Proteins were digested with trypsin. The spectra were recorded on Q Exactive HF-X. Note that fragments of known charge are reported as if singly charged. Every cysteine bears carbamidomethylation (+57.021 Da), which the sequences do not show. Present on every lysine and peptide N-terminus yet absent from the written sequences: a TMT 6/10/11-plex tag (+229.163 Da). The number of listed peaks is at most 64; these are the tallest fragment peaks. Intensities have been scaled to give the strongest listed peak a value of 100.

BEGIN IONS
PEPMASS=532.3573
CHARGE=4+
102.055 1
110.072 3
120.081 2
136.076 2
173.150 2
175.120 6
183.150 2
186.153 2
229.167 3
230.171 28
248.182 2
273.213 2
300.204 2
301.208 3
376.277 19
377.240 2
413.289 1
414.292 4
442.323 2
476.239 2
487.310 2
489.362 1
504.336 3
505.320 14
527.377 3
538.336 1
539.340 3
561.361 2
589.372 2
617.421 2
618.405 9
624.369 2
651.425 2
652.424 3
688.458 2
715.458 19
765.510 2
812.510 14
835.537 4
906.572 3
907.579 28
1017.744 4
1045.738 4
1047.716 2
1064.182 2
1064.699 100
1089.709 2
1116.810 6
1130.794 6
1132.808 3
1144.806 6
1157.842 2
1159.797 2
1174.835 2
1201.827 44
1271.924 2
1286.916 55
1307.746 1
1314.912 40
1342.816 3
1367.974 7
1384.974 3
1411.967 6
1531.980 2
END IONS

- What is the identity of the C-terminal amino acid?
  K (lysine).

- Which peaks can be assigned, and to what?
  * 1286.916 = a6
* 1201.827 = b5
* 1314.912 = b6
* 230.171 = tag ion
* 907.579 = y6-H2O
* 715.458 = y4
* 376.277 = y1
* 812.510 = y5
* 505.320 = y2
* 618.405 = y3
* 1144.806 = b4
* 1116.810 = a4
* 1411.967 = b7
* 1017.744 = a3
* 1045.738 = b3
* 487.310 = y2-H2O
* 102.055 = imm E

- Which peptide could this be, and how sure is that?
  KTKVGLPPLEK
Chance of being right: 99%
Not ruled out: nothing close

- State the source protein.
  Trifunctional enzyme subunit beta, mitochondrial (HADHB, P55084), residues 406 to 416.